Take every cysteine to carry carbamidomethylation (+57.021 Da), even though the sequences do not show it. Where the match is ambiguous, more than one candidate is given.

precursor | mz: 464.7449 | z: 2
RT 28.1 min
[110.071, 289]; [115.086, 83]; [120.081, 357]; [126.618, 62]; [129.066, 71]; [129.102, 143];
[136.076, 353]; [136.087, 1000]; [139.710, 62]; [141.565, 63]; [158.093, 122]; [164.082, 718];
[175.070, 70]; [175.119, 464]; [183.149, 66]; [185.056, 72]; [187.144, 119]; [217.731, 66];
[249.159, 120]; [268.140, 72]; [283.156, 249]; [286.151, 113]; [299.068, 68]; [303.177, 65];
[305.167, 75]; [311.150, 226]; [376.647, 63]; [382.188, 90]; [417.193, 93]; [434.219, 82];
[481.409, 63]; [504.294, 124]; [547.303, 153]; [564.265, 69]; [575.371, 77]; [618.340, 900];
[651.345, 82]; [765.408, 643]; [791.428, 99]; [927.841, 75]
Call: [+26.0157]-HFALMQR
Match confidence: high
Modifications: an acetaldehyde adduct on the N-terminus | Theoretical neutral mass: 927.4749 Da | Mass error: +0.4 ppm | Cleavages seen: 6 of 6 | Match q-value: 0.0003 | Precursor neutral mass: 927.475 Da | Order not fixed by the main ion series: none
Assigned peaks: 175.12 y1, 303.18 y2, 434.22 y3, 547.30 y4, 618.34 y5, 765.41 y6, 164.08 b1, 311.15 b2, 382.19 b3, 158.09 y1-NH3, 286.15 y2-NH3, 417.19 y3-NH3, 136.09 a1, 283.16 a2, 110.07 immonium H, 120.08 immonium F

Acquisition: Proteolysis: trypsin. The mass spectrometer was Q Exactive.